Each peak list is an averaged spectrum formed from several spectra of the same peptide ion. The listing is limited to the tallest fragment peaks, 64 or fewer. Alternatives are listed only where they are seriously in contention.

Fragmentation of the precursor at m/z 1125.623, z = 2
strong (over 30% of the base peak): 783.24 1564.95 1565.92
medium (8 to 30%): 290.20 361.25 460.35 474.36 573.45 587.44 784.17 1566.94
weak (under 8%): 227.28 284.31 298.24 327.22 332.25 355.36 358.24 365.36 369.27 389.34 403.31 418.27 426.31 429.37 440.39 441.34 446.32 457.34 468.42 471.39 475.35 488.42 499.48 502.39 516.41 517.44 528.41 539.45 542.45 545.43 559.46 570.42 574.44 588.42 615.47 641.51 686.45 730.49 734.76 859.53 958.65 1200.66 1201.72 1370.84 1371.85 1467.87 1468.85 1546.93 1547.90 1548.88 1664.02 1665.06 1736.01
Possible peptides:
  LLAFAAVPPAVNQVEVNVGWR [0.98]
Formula: C105H164N28O27
Intensity explained: 62%
Backbone bonds with an ion: 13 of 20
Identified fragments: 227.28 b2 | 298.24 b3 | 361.25 y2 | 418.27 y3 | 488.42 a5 | 516.41 b5 | 559.46 a6 | 570.42 b6-NH3 | 587.44 b6 | 588.42 b6 M+1 | 686.45 b7 | 730.49 y6 | 783.24 y14++ | 859.53 y7 | 958.65 y8 | 1200.66 y10 | 1201.72 y10 M+1 | 1370.84 y12 | 1371.85 y12 M+1 | 1467.87 y13 | 1468.85 y13 M+1 | 1546.93 y14-H2O | 1547.90 y14-NH3 | 1548.88 y14-NH3 M+1 | 1564.95 y14 | 1565.92 y14 M+1 | 1664.02 y15 | 1665.06 y15 M+1

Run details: This sample is of Zea mays origin. Fragment ions were generated by HCD. MS2 resolution: low (0.5 m/z tolerance).